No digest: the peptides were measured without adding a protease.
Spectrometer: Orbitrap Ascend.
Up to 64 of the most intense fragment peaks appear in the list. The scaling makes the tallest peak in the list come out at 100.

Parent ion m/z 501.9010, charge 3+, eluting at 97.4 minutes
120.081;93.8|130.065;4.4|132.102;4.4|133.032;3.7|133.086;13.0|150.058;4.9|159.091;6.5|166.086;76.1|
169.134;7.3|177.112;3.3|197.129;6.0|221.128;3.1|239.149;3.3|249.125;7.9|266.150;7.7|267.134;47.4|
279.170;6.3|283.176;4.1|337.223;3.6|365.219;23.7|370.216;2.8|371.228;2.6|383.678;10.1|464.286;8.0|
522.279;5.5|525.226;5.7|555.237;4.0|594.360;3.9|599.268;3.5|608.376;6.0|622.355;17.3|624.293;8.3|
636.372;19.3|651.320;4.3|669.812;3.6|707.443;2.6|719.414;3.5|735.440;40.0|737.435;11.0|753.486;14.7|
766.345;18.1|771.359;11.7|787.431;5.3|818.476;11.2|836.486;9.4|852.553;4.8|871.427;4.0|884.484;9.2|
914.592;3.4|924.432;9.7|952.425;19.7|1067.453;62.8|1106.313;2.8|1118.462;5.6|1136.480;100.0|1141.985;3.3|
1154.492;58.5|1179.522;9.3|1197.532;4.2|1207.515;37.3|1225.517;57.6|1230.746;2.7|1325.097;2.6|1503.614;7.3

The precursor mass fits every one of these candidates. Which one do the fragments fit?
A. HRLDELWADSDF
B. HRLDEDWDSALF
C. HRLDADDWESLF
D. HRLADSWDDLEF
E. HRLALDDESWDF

The answer is HRLDEDWDSALF, option B.

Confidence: 99%
Labelled peaks: 166.086 y1; 279.170 y2; 522.279 b4; 651.320 b5; 766.345 b6; 383.678 b6++; 952.425 b7; 1067.453 b8; 1154.492 b9; 1225.517 b10; 669.812 b11++; 525.226 b8-H2O++; 1136.480 b9-H2O; 1207.515 b10-H2O; 924.432 a7; 1197.532 a10; 120.081 imm(F); 159.091 imm(W)
Probably co-isolated: VPPAVTGITF (2+, m/z 501.29): 197.129 b2; 267.134 y2; 365.219 b4; 464.286 b5; 622.355 b7; 735.440 b8; 836.486 b9